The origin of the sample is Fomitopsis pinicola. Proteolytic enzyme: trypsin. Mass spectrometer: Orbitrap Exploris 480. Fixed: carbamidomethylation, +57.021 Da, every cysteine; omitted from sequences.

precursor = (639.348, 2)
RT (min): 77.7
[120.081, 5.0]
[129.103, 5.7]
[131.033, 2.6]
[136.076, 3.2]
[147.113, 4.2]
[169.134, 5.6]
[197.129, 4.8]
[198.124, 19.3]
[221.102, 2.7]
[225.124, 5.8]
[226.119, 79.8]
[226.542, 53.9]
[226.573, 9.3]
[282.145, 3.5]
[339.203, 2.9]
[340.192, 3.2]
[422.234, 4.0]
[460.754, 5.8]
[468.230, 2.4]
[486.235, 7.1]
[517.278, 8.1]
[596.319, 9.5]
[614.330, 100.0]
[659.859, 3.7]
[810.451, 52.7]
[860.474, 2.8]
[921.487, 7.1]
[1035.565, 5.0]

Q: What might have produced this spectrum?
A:
#1 (ac)-SLPQPVPPSWK (very strong)

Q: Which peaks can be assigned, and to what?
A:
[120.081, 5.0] n/a
[129.103, 5.7] y(1)-H2O
[131.033, 2.6] n/a
[136.076, 3.2] n/a
[147.113, 4.2] y(1)
[169.134, 5.6] internal-PV-CO
[197.129, 4.8] internal-PV
[198.124, 19.3] internal-PQ-CO
[221.102, 2.7] n/a
[225.124, 5.8] b(2)-H2O
[226.119, 79.8] internal-PQ
[226.542, 53.9] n/a
[226.573, 9.3] n/a
[282.145, 3.5] internal-PPS
[339.203, 2.9] internal-LPQ
[340.192, 3.2] n/a
[422.234, 4.0] n/a
[460.754, 5.8] y(8)-H2O++
[468.230, 2.4] n/a
[486.235, 7.1] n/a
[517.278, 8.1] y(4)
[596.319, 9.5] y(5)-H2O
[614.330, 100.0] y(5)
[659.859, 3.7] n/a
[810.451, 52.7] y(7)
[860.474, 2.8] n/a
[921.487, 7.1] y(8)-NH3
[1035.565, 5.0] y(9)